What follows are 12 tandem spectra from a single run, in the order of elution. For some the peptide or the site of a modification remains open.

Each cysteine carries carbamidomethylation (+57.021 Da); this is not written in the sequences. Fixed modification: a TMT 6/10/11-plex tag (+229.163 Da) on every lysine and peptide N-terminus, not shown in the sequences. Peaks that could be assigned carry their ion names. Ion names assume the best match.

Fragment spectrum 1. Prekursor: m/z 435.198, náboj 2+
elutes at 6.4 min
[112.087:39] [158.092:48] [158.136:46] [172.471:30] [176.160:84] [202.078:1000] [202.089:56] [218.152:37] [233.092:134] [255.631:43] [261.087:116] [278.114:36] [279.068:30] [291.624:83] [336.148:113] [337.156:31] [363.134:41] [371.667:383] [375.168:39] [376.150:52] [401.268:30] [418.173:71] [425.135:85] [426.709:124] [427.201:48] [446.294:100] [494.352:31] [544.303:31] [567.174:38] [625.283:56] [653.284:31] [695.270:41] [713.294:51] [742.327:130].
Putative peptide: no confident match

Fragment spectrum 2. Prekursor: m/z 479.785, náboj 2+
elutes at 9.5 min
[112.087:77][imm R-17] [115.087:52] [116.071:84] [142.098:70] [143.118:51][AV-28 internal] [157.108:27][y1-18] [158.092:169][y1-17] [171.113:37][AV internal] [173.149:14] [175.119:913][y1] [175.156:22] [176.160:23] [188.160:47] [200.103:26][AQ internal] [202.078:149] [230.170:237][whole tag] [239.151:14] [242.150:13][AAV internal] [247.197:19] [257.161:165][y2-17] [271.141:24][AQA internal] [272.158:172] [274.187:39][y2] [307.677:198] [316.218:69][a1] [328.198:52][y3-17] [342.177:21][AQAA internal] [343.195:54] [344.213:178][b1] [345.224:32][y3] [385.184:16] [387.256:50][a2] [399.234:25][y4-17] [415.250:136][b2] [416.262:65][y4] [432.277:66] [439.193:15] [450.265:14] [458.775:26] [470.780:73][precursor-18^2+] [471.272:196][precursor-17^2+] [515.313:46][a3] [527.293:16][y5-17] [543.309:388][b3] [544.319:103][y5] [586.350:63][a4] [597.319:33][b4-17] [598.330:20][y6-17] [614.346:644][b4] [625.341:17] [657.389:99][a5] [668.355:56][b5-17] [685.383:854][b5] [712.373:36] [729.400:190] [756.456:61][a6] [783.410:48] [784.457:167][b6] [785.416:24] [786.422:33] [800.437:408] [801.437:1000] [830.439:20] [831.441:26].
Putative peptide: NAQAAVR
Certainty: high, 95%
Order not shown by the fragments: none

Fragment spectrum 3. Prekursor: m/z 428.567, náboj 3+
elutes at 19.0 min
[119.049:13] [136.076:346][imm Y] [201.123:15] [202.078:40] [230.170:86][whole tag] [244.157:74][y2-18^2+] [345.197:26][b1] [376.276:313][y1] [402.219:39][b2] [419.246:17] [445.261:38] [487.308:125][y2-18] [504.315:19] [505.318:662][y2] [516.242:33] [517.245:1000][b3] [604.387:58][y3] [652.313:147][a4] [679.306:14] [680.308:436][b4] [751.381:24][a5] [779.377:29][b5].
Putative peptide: DGDYVEK
Certainty: high, 95%
Order not shown by the fragments: none

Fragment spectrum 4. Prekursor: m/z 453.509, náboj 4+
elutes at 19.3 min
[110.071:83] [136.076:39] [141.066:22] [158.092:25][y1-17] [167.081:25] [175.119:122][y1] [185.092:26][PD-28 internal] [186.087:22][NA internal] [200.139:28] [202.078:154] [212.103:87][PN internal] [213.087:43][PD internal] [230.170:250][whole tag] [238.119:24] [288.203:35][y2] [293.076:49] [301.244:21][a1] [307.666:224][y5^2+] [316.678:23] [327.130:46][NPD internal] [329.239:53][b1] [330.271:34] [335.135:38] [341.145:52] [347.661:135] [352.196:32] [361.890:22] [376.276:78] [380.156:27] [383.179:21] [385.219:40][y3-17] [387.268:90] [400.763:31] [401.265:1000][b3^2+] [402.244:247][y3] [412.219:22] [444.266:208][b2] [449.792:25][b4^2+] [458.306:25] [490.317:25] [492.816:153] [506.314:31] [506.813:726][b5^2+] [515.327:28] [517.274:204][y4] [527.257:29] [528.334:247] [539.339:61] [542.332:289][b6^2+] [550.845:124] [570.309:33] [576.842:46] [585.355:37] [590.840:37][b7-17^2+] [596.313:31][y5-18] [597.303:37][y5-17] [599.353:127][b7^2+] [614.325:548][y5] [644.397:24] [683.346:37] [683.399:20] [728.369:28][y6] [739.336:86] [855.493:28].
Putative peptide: VDKPNANPDNIR
Certainty: very high, 99%
Order not shown by the fragments: none

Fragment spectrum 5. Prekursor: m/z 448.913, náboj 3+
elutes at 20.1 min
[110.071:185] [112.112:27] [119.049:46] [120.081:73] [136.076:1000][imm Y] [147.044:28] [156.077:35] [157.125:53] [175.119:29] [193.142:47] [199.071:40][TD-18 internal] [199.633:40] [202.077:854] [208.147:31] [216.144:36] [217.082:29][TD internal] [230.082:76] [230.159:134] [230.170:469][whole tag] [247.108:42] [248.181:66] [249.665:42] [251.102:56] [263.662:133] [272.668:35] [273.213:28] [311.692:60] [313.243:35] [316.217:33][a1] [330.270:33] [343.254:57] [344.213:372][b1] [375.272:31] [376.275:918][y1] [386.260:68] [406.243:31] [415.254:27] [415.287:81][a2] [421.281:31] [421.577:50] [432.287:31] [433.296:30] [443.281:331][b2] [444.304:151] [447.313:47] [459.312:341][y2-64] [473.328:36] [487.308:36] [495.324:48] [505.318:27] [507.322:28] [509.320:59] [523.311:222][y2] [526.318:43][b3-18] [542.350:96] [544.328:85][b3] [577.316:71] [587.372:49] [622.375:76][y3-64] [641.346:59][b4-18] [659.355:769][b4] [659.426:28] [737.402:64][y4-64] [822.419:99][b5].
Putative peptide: NVTDYM(+15.99)K
Certainty: high, 90%
Order not shown by the fragments: none

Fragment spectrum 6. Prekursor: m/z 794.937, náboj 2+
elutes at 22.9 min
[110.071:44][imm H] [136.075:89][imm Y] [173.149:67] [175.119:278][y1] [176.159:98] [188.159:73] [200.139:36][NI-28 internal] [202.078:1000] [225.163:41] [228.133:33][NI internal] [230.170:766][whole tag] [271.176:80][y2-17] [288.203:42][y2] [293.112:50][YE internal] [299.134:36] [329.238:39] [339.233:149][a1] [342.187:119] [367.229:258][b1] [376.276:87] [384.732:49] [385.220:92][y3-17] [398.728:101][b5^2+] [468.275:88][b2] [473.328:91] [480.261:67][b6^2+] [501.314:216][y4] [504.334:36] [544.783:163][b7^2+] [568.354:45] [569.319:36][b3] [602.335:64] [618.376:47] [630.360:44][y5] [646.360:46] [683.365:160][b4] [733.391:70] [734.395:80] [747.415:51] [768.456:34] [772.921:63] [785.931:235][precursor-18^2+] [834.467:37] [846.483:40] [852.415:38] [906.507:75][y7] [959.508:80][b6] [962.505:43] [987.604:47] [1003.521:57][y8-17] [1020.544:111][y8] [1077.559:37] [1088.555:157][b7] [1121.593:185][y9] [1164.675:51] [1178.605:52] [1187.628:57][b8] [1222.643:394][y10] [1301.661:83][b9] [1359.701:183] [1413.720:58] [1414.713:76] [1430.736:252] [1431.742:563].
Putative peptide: HTTNIYEVNIR
Certainty: very high, 99%
Order not shown by the fragments: none

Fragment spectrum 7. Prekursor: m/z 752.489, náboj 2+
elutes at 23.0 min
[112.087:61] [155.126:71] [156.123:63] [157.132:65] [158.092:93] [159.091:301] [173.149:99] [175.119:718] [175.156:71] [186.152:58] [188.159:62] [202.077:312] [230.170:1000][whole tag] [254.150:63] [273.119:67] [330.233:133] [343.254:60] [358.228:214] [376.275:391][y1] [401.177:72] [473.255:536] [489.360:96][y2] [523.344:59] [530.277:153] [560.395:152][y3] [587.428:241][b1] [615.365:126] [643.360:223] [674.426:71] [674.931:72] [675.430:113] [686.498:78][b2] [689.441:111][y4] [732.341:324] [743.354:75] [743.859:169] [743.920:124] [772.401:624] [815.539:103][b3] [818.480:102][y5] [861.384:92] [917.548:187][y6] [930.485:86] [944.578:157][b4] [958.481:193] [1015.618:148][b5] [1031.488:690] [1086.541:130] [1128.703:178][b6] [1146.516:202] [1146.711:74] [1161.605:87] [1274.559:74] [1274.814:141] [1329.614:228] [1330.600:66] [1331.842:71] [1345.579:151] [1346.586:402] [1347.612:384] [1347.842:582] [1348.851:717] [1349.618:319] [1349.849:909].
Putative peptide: KVEEALK
Certainty: high, 90%
Order not shown by the fragments: none

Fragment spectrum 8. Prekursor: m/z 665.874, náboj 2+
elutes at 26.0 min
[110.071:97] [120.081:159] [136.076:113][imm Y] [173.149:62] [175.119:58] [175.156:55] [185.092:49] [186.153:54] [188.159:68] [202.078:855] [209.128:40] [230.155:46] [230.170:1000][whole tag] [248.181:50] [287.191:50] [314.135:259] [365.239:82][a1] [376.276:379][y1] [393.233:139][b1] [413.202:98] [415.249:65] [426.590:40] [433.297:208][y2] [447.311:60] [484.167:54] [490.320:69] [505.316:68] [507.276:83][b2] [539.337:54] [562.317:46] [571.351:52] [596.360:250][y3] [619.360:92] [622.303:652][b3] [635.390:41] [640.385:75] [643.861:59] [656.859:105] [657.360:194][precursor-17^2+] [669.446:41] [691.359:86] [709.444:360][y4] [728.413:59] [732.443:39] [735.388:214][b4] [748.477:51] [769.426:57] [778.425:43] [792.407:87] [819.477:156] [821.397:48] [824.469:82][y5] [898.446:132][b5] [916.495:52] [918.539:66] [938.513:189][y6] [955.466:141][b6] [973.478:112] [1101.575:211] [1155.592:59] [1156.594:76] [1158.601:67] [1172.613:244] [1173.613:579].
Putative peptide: YNDIYGK
Certainty: high, 85%
Other possibilities: another sequence or form (very low, 15%)
Order not shown by the fragments: none

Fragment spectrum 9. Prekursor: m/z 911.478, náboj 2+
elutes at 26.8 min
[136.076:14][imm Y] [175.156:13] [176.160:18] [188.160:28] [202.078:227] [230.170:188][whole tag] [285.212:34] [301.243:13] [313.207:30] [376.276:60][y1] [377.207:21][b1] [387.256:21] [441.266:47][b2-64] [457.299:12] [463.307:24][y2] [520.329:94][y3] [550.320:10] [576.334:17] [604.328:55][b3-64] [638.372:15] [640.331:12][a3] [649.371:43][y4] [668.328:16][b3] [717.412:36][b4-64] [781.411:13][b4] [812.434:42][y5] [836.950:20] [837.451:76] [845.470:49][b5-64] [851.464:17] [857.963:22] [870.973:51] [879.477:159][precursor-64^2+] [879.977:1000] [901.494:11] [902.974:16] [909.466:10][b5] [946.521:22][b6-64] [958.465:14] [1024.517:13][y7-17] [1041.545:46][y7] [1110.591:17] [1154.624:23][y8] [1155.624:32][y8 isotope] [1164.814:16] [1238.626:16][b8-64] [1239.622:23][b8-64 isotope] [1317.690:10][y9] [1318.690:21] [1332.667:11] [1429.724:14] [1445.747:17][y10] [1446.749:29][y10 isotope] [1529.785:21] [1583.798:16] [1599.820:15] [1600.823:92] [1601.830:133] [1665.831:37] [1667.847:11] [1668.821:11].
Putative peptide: M(+15.99)QYLQTYEGSK
Certainty: high, 90%
Order not shown by the fragments: none

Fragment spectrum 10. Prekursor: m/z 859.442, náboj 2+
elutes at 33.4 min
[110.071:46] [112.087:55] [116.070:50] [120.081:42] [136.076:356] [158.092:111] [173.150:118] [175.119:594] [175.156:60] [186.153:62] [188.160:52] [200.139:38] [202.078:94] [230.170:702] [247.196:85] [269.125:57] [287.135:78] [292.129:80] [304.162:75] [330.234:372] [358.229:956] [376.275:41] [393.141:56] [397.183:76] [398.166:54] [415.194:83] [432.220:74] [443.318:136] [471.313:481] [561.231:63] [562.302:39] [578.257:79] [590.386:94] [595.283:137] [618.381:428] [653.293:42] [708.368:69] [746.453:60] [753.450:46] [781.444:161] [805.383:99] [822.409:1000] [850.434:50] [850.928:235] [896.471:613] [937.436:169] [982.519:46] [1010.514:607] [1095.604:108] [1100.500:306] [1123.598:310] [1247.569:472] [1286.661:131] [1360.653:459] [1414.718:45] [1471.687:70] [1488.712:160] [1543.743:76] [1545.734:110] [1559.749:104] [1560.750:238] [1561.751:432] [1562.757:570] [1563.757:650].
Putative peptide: unassigned

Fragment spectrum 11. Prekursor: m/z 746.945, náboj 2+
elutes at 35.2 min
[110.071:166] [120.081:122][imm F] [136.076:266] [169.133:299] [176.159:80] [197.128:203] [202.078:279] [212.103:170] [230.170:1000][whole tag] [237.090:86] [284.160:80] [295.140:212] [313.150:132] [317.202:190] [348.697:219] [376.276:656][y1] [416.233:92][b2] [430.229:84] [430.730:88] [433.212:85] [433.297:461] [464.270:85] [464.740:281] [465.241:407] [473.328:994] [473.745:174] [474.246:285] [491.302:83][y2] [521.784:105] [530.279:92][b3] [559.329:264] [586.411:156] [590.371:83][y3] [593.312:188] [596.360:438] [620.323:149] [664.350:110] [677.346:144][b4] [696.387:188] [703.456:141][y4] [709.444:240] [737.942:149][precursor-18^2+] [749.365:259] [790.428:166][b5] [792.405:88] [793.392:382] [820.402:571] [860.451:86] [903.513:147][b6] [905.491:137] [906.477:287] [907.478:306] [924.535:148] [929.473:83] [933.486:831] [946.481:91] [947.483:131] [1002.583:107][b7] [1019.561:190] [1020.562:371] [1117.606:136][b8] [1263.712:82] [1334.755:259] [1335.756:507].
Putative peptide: GENFILVDK
Certainty: high, 90%
Order not shown by the fragments: G1-E2
Apparently also in the isolation window: QFDEALPNTAGSALYGK [z=3] - 433.297 y2 | 596.360 y3 | 620.323 b3 | 709.444 y4 | 749.365 b4 | 820.402 b5 | 924.535 y7 | 933.486 b6

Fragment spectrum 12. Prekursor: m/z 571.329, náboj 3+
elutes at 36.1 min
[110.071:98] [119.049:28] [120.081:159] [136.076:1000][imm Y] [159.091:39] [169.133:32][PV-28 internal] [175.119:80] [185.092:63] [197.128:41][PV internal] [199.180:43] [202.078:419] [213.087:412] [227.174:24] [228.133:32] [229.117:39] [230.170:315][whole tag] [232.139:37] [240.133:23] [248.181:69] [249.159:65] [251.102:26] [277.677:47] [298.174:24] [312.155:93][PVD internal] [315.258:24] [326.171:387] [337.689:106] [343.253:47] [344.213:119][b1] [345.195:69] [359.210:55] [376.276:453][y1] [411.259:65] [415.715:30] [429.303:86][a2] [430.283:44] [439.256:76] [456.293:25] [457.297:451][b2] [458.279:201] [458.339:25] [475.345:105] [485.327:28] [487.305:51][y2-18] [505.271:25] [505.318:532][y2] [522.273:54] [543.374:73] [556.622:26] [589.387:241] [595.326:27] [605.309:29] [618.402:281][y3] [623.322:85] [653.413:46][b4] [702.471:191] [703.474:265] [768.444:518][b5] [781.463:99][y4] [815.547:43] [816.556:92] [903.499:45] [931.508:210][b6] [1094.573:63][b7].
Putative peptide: NIPVDYYIEK
Certainty: high, 95%
Order not shown by the fragments: P3-V4

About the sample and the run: Biological source: Chryseobacterium sp. P567. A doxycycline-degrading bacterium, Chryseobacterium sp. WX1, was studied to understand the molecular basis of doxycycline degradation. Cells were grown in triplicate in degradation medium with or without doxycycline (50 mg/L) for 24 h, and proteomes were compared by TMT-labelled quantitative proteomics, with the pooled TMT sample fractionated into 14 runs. Recorded for this sample: strain: WX1; material: cells; time: 24 h; medium: doxycycline degradation medium. Protease: trypsin. Run on Orbitrap Exploris 480, fragmented with HCD.